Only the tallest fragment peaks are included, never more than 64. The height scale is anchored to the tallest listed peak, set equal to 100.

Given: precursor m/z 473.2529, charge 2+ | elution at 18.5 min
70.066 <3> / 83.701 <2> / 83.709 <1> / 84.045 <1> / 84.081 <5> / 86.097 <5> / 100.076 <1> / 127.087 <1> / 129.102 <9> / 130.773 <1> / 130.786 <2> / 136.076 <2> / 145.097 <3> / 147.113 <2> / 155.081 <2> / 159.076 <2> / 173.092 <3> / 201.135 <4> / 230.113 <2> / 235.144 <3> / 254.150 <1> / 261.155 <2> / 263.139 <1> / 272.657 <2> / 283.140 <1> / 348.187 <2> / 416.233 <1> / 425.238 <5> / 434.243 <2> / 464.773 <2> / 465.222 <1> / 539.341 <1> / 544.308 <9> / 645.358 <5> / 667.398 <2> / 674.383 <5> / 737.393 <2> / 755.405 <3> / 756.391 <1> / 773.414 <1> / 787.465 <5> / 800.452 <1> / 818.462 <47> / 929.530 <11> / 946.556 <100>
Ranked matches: {"ATQTPVSNK": "90%"}
Calculated monoisotopic mass: 944.4927 Da
Intensity explained: 20%
Protein match: Nucleolar and spindle-associated protein 1 (NUSAP1, Q9BXS6)
Protein positions: 346-354
Neutral mass: 944.491 Da
Residues whose order the peaks leave open: A1-T2, P5-V6
What each peak is:
mz,ion
147.11,y1
261.16,y2
348.19,y3
544.31,y5
272.66,y5++
645.36,y6
773.41,y7
173.09,b2
129.10,y1-H2O
755.41,y7-H2O
756.39,y7-NH3
155.08,b2-H2O
283.14,b3-H2O
145.10,a2
70.07,P immonium
84.05,Q-NH3 immonium
84.08,K-NH3 immonium

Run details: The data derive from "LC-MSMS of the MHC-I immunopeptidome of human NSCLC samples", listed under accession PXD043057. The material is from Homo sapiens. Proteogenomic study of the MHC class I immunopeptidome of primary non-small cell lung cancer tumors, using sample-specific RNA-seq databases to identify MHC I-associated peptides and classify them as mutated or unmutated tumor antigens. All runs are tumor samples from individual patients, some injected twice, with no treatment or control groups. No protease was added before measurement. Data were collected on orbitrap.